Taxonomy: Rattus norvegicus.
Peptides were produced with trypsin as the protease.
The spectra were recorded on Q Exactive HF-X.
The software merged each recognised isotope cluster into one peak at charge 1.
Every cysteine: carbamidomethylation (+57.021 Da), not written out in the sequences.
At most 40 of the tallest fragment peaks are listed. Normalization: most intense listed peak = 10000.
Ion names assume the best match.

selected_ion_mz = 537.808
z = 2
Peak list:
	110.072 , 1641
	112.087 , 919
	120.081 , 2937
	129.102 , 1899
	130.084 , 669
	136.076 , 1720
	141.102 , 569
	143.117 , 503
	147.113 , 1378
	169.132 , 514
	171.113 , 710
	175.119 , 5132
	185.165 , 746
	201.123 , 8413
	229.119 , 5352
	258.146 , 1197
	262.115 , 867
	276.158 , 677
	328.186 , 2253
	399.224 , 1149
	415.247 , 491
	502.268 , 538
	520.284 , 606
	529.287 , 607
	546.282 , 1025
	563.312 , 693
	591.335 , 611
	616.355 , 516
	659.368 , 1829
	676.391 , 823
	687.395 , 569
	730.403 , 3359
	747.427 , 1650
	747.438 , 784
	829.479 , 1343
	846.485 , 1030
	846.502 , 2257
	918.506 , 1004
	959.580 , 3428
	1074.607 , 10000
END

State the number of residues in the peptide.
9 residues long.

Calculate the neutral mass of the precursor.
From (m/z − 1.00728) × 2 we get 1073.601 Da.

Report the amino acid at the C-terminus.
Arginine, R.

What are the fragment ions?
mz,ion
175.119,y1+ +R
563.312,y4+ +MTR
676.391,y5+ +L
747.427,y6+ +A
846.502,y7+ +V
959.580,y8+ +I
229.119,b2+ +DI
328.186,b3+ +V
399.224,b4+ +A
546.282,y4-NH3+
659.368,y5-NH3+
730.403,y6-NH3+
829.479,y7-NH3+
201.123,a2+
1074.607,prec+
143.117,internal-VA-CO
171.113,internal-VA
112.087,imm R-NH3

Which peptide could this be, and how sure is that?
DIVALMTRR [secure, 99%]